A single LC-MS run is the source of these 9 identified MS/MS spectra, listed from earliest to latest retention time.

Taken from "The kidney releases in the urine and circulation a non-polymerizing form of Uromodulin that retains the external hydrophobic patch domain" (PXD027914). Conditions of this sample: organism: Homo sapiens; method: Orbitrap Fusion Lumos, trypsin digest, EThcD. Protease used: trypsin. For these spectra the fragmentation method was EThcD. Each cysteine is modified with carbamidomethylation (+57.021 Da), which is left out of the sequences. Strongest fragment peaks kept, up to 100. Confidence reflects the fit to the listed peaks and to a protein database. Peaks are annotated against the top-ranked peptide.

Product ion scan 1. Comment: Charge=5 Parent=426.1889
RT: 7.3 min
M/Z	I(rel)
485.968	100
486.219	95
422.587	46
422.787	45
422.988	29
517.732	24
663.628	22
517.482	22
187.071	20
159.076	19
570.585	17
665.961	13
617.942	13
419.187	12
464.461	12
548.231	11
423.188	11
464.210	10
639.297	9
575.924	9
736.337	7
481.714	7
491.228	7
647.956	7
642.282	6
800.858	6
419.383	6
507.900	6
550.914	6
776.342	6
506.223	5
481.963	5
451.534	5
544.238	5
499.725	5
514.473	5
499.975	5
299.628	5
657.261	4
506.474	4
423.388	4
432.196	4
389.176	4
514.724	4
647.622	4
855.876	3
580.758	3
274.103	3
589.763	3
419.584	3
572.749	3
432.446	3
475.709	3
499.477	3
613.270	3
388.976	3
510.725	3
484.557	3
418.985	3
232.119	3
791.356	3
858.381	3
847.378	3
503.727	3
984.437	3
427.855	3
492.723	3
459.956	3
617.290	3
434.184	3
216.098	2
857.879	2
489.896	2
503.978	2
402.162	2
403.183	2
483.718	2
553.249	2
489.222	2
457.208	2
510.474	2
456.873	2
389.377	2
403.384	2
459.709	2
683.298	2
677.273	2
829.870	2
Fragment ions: y5 (544.238); y8 2+ +HGE (434.184); y9 2+ +V (483.718); y11 2+ +GH (580.758); y13 3+ +AH (456.873); y14 3+ +V (489.896); y16 3+ +EE (575.924); y18 3+ +SQ (647.622); y18 5+ (388.976); y19 5+ +A (403.183); z6 (657.261); z9 2+ +VHG (475.709); z11 2+ +GH (572.749); z12 3+ +H (427.855); z13 3+ +A (451.534); z14 3+ +V (484.557); z16 3+ +EE (570.585); z17 3+ +Q (613.270); z18 3+ +S (642.282); z19 3+ +A (665.961); b2 +DA (187.071); b3 +S (274.103); b4 +Q (402.162); c4 (419.187); c5 +E (548.231); c6 +E (677.273); c7 +V (776.342); c8 +A (847.378); c9 +H (984.437); c9 2+ (492.723); c11 2+ +GH (589.763); c12 2+ +V (639.297); c14 2+ +HG (736.337); c14 3+ (491.228); c15 2+ +E (800.858); c16 3+ +G (553.249); c17 2+ +G (857.879); c18 3+ +H (617.942); c19 3+ +H (663.628); a2 (159.076); p-H2O 5+ (422.587); p-NH3 5+ (422.787); int. SQ (216.098); int. QEEV (486.219); y18 5+ iso1 (389.176); y18 5+ iso2 (389.377); y19 5+ iso1 (403.384); p-NH3 5+ iso1 (422.988); p-NH3 5+ iso2 (423.188); p-NH3 5+ iso3 (423.388); y13 3+ iso1 (457.208); y18 3+ iso1 (647.956); c17 2+ iso1 (858.381)
Top candidate: DASQEEVAHGHVHGEGGHHH
Reliability: very high, 99%

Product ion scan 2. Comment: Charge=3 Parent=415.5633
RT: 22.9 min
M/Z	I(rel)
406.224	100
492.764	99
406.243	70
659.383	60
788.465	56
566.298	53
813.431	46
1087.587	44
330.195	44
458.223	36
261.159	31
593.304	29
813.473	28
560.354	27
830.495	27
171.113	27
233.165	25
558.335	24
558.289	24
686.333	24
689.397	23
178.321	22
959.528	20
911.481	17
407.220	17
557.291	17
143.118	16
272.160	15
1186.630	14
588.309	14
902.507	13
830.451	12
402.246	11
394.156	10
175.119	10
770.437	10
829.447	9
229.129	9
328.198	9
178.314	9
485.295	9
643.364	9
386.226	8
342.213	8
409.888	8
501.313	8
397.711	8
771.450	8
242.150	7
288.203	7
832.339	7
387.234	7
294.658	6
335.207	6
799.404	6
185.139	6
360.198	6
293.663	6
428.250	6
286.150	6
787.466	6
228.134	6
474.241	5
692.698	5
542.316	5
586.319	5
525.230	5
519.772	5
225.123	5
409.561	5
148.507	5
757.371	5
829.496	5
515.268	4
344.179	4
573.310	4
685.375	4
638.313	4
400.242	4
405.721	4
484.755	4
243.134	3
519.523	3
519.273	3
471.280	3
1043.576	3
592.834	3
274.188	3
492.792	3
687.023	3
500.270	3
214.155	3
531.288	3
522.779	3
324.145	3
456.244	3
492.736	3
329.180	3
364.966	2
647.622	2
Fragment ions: y1 +R (175.119); y3 +GQ (360.198); y4 +N (474.241); y5 +V (573.310); y7 +PE (799.404); y9 2+ +GK (492.764); y10 2+ +F (566.298); z3 +GQR (344.179); z4 +N (458.223); z5 +V (557.291); z6 +E (686.333); z8 +KP (911.481); z8 2+ (456.244); z9 2+ +G (484.755); z10 2+ +F (558.289); b2 +LF (261.159); b7 2+ (386.226); c3 +LFG (335.207); c5 +KP (560.354); c6 +E (689.397); c7 +V (788.465); c8 +N (902.507); c9 +G (959.528); c10 +Q (1087.587); y2-NH3 (286.150); a2 (233.165); p-H2O 3+ (409.561); p-NH3 3+ (409.888)
Top candidate: LFGKPEVNGQR
Reliability: very high, 99%

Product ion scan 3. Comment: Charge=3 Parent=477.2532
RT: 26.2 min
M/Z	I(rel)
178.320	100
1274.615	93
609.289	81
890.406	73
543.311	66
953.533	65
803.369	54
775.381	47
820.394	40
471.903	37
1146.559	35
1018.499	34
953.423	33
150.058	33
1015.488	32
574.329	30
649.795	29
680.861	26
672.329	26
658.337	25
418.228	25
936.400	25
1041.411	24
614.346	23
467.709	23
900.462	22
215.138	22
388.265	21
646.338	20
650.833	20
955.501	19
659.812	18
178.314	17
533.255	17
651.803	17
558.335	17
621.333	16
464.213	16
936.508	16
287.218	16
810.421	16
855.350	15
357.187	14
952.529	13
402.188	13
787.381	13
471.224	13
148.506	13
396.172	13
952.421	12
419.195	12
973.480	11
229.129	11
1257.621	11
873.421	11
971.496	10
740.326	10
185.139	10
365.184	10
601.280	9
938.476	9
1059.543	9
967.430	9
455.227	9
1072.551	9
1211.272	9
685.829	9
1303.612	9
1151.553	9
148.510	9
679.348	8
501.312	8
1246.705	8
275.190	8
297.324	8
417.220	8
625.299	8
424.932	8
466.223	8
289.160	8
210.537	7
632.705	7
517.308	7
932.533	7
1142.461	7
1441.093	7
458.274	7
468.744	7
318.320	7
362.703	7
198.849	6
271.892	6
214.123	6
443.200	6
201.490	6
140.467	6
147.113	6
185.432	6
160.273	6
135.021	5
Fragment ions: y1 +K (147.113); y9 (1059.543); z4 (458.274); z5 +Y (621.333); z7 +HD (873.421); z11 (1257.621); c2 +RD (289.160); c4 +VI (501.312); c5 +G (558.335); c7 +HD (810.421); c8 +Y (973.480); c9 +V (1072.551); c11 2+ +VE (650.833); b7-H2O (775.381)
Top candidate: RDVIGHDYVVEK
Reliability: high, 90%
Apparently also in the isolation window: LRTEGDMM(+15.99)LAM(+15.99)K [z=3] - y3 (365.184); y5 (625.299); b6 (672.329); b7 (803.369)

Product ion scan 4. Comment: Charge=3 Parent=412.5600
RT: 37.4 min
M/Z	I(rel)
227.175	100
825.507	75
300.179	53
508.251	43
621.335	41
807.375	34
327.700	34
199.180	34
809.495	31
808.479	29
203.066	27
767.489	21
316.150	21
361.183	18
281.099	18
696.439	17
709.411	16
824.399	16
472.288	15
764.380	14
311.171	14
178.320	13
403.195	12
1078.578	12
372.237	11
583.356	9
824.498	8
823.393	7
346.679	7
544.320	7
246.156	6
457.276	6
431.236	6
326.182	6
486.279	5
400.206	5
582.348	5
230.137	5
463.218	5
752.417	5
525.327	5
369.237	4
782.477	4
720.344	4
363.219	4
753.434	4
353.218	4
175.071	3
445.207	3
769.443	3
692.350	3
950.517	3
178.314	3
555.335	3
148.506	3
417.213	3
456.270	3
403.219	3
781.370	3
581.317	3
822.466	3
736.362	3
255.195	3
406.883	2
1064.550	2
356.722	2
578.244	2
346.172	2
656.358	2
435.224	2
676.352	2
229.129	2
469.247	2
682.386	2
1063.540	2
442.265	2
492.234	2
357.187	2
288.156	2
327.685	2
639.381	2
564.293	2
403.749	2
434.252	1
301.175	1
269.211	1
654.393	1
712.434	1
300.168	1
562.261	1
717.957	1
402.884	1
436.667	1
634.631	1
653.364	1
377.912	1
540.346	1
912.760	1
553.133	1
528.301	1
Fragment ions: y3 +QQR (431.236); y4 +I (544.320); z4 (528.301); z5 +Q (656.358); z8 +YPF (1063.540); b4 (564.293); b5 +Q (692.350); b5 2+ (346.679); b6 2+ +I (403.219); c3 +RYP (434.252); c4 +F (581.317); c6 +QI (822.466); c7 +Q (950.517); c8 +Q (1078.578); z8+H (1064.550); p-NH3 3+ (406.883)
Top candidate: RYPFQIQQR
Reliability: high, 90%
Apparently also in the isolation window: SDLFDAR [z=2] - b2 (203.066); y2 (246.156); b3 (316.150); y3 (361.183); b4 (463.218); y4 (508.251); b5 (578.244); y5 (621.335); y6 (736.362)

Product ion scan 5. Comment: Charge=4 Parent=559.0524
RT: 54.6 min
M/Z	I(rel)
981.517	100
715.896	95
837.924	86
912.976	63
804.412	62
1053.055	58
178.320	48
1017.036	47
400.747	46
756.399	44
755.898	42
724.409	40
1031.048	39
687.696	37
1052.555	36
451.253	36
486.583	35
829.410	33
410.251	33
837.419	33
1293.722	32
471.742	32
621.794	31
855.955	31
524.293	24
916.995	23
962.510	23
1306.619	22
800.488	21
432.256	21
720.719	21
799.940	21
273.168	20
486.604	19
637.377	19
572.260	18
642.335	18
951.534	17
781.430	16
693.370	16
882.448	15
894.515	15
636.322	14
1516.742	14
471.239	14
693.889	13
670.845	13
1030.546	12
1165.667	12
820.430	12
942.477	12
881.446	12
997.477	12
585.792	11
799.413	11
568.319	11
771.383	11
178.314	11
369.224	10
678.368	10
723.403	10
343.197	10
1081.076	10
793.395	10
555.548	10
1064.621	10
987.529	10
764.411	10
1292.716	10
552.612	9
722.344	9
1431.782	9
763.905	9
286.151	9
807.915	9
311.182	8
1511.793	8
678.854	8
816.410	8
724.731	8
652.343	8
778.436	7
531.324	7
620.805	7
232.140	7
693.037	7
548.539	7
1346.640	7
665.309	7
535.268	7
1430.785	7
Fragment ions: y6 (652.343); y8 +AP (820.430); y13 2+ (678.854); y15 2+ +GI (763.905); y20 3+ (693.037); z3 +AAK (273.168); z6 +HPE (636.322); z8 +AP (804.412); z9 2+ +H (471.239); z10 2+ +Q (535.268); z11 2+ +T (585.792); z12 2+ +L (642.335); z13 2+ +G (670.845); z15 2+ +GI (755.898); z16 2+ +S (799.413); z17 2+ +L (855.955); z18 2+ +N (912.976); z19 2+ +V (962.510); z20 2+ +H (1031.048); z20 3+ (687.696); z21 3+ +V (720.719); b8 (764.411); c3 +GVH (311.182); c4 +V (410.251); c5 +N (524.293); c6 +L (637.377); c7 +S (724.409); c8 +G (781.430); c9 +I (894.515); c10 +G (951.534); c11 +L (1064.621); c12 +T (1165.667); c13 +Q (1293.722); c14 +H (1430.785); c14 2+ (715.896); c16 2+ +AP (799.940); c18 2+ +HP (916.995); c19 2+ +E (981.517); c20 2+ +A (1017.036); c21 2+ +A (1052.555); z9+H (942.477); z15+H (1511.793); c7-H (723.403); c13-H (1292.716); int. LTQ (343.197); y20 3+ iso1 (693.370); z15 2+ iso1 (756.399); c21 2+ iso1 (1053.055); c14 iso1 (1431.782)
Top candidate: GVHVNLSGIGLTQHAPHPEAAK
Reliability: very high, 99%

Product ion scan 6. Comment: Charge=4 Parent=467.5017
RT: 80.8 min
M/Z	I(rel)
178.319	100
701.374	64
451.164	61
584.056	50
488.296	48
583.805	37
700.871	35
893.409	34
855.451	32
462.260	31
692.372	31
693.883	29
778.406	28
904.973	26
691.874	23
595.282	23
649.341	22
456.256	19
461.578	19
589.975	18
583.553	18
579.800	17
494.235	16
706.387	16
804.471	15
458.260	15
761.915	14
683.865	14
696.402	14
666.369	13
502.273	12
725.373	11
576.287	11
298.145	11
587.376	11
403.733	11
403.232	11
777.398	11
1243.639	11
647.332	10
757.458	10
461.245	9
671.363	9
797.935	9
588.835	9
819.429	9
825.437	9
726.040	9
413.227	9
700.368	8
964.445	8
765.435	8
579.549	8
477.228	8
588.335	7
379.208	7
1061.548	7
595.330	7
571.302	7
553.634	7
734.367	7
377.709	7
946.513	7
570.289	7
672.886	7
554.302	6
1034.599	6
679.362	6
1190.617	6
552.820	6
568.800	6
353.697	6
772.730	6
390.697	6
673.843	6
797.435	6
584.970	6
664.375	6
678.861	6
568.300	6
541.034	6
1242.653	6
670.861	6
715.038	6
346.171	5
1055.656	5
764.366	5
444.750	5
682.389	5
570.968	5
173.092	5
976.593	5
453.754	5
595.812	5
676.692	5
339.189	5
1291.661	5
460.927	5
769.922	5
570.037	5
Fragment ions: y11 2+ (691.874); y12 2+ +R (769.922); y14 3+ +GD (570.968); y15 3+ +G (589.975); z8 2+ (488.296); z9 2+ +E (552.820); z11 2+ +FD (683.865); z12 2+ +R (761.915); z13 2+ +D (819.429); c4 (346.171); c5 +R (502.273); c6 +F (649.341); c7 +D (764.366); c8 +E (893.409); c9 +A (964.445); c11 +II (1190.617); c11 2+ (595.812); c12 +T (1291.661); c14 2+ +YV (777.398); c15 2+ +R (855.451); y5-NH3 2+ (339.189); z8+H (976.593); y14 3+ iso1 (571.302); y11 2+ iso1 (692.372)
Top candidate: VGGDRFDEAIITYVRR
Reliability: very high, 99%

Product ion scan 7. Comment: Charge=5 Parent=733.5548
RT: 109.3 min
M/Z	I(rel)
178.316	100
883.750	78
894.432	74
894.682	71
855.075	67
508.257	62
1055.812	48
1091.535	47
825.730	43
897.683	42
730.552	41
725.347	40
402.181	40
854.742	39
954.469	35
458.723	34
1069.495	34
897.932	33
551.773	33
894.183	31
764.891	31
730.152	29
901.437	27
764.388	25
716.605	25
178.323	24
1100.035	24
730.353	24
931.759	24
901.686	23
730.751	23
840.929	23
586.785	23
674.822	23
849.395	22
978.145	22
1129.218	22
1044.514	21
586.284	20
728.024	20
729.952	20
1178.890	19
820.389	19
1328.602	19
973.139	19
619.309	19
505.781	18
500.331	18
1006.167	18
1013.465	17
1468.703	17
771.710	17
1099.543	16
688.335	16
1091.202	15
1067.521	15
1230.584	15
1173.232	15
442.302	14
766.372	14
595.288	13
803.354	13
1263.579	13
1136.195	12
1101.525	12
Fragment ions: y13 2+ (840.929); y18 2+ (1099.543); y20 3+ +YN (825.730); y21 3+ +S (854.742); y22 3+ +S (883.750); y24 3+ +IV (954.469); y25 3+ +A (978.145); z4 (500.331); z8 2+ (505.781); z12 2+ (764.388); z18 2+ (1091.535); z18 3+ (728.024); z21 3+ +SYN (849.395); z28 3+ (1067.521); z29 3+ +A (1091.202); z30 3+ +N (1129.218); b8 (803.354); c20 2+ (1069.495); c23 2+ +QPY (1263.579); c28 3+ (1055.812); c30 3+ +QI (1136.195); c31 3+ +K (1178.890); p-H2O 5+ (729.952); p-NH3 5+ (730.152); p-NH3 5+ iso1 (730.353); p-NH3 5+ iso2 (730.552); p-NH3 5+ iso3 (730.751); z12 2+ iso1 (764.891); y21 3+ iso1 (855.075); y18 2+ iso1 (1100.035)
Top candidate: MMNAANVAIVSSYNDMLSAHQPYEHFPEQIKK
Reliability: very high, 99%

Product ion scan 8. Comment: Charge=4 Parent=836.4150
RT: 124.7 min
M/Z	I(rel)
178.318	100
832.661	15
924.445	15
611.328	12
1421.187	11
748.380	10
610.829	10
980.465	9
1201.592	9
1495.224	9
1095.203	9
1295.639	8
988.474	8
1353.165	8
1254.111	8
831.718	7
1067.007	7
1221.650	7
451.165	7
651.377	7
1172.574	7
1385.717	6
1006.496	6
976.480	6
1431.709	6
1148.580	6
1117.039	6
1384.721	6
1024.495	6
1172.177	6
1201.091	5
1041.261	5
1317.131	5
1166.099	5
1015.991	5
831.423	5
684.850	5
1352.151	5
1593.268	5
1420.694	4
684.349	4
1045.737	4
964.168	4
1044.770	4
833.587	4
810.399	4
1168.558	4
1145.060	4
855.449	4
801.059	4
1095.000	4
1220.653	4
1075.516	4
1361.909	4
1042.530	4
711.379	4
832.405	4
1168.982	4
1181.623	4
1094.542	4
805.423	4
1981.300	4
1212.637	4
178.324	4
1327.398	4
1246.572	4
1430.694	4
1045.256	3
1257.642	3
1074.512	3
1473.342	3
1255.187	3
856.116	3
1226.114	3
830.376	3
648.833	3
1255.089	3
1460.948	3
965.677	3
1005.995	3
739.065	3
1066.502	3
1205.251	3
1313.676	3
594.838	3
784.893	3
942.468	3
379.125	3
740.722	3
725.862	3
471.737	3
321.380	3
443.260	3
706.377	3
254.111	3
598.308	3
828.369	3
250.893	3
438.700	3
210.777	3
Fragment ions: y12 2+ (725.862); y16 2+ (924.445); y17 2+ +Q (988.474); y19 2+ +TA (1074.512); y22 2+ +PGV (1201.091); y22 3+ (801.059); z9 (1148.580); z14 2+ (810.399); z17 2+ +QPD (980.465); z18 2+ +A (1015.991); z19 2+ +T (1066.502); z24 2+ (1317.131); z26 2+ +LN (1430.694); z27 2+ +E (1495.224); b8 (942.468); b8 2+ (471.737); b11 2+ +PGV (598.308); b12 2+ +T (648.833); b13 2+ +A (684.349); b14 2+ +Q (748.380); c6 (711.379); c11 (1212.637); c12 +T (1313.676); c13 +A (1384.721); c15 2+ +QP (805.423); c19 2+ (1005.995); c25 2+ (1352.151); c26 2+ +H (1420.694); c29 2+ +TML (1593.268); b20-NH3 2+ (1024.495); b13 2+ iso1 (684.850); c19 2+ iso1 (1006.496); z19 2+ iso1 (1067.007); y22 2+ iso1 (1201.592); c13 iso1 (1385.717); c26 2+ iso1 (1421.187)
Top candidate: SLHELNTFPGVTAQPDNATANFVFNHTMLR
Reliability: very high, 99%

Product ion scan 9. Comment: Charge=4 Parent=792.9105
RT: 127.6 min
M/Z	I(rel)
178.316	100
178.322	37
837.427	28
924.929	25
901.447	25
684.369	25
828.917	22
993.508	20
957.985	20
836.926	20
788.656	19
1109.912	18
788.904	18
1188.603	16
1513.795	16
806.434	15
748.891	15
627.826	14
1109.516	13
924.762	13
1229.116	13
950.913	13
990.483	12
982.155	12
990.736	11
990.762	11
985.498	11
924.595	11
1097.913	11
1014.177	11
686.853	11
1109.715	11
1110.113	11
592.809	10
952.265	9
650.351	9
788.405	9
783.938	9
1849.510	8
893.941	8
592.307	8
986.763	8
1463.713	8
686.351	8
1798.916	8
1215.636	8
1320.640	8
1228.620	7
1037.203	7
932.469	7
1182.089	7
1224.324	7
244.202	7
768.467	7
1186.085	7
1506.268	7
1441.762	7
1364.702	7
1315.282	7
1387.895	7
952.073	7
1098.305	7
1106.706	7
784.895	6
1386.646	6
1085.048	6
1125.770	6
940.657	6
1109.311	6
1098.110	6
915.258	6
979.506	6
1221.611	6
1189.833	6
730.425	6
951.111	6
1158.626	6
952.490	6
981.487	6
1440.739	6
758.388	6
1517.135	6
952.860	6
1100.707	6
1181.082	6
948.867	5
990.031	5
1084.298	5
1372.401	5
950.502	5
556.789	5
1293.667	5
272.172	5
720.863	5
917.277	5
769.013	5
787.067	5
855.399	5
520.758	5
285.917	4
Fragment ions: y16 2+ (836.926); y17 2+ +E (901.447); y18 2+ +L (957.985); y19 2+ +A (993.508); y24 2+ (1228.620); y27 3+ +PQN (932.469); y28 3+ +F (981.487); z10 2+ (520.758); z13 2+ +FAI (686.351); z16 2+ +SPT (828.917); z19 2+ +ALE (985.498); z21 2+ +QA (1085.048); z28 2+ (1463.713); c2 +LL (244.202); c6 (730.425); c14 (1513.795); c23 2+ (1215.636); c28 2+ (1440.739); c29 2+ +M (1506.268); y15-NH3 2+ (784.895); p-H2O 4+ (788.405); p-NH3 4+ (788.656); z13 2+ iso1 (686.853); p-NH3 4+ iso1 (788.904); y16 2+ iso1 (837.427); y24 2+ iso1 (1229.116)
Top candidate: LLFPQNAAEQAALESPTFAIKGDGPQPAMR
Reliability: high, 90%